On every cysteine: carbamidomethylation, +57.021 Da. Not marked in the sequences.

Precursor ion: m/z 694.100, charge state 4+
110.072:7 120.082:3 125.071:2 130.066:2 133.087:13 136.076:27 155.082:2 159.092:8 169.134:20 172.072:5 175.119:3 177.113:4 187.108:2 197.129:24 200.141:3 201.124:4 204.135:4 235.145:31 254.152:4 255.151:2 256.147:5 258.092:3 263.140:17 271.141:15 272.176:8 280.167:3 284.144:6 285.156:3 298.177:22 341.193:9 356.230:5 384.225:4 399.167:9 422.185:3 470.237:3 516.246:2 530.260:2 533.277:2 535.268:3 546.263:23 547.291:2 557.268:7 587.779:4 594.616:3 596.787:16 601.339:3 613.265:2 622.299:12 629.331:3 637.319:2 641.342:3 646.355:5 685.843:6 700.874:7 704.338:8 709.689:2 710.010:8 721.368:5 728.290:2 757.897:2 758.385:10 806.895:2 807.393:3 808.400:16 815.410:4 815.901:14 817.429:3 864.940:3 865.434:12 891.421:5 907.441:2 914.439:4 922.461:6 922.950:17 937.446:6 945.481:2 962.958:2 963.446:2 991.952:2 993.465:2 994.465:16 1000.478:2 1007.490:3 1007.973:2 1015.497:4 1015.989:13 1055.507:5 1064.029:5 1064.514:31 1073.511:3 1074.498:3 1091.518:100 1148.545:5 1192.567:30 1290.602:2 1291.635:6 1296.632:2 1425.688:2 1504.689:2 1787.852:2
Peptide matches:
* VYVGNLPWDVDN[Deamidated]GRLEQLFSEHGK [near certain]
Molecular formula: C125H185N33O39; Calculated monoisotopic mass: 2772.3507 Da; Matched intensity: 39%; Bond coverage: 16 of 23; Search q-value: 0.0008; Order taken from the database: V1-Y2, V3-N5, G13-E16, G23-K24
Fragment annotation: y2 (204.135); y3 (341.193); y4 (470.237); y5 (557.268); y6 (704.338); y7 (817.429); y8 (945.481); y12^2 (700.874); y13^2 (758.385); y14^2 (815.901); y15^2 (865.434); y16^2 (922.950); y17^2 (1015.989); y18^2 (1064.514); y18^3 (710.010); b2 (263.140); b5 (533.277); b6 (646.355); y2-NH3 (187.108); y14-H2O^2 (806.895); y14-NH3^2 (807.393); y16-NH3^2 (914.439); y18-H2O^2 (1055.507); b5-NH3 (516.246); b6-NH3 (629.331); a2 (235.145); internal-VGN (271.141); internal-GNL (285.156); internal-VGNL (384.225); internal-PWD (399.167); internal-PWDVD (613.265); internal-PWDVDN[Deamidated] (728.290); H immonium (110.072); F immonium (120.082); Y immonium (136.076); W immonium (159.092)

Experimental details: The proteins underwent trypsin digestion. Instrument: Orbitrap Fusion Lumos (fragmentation by HCD).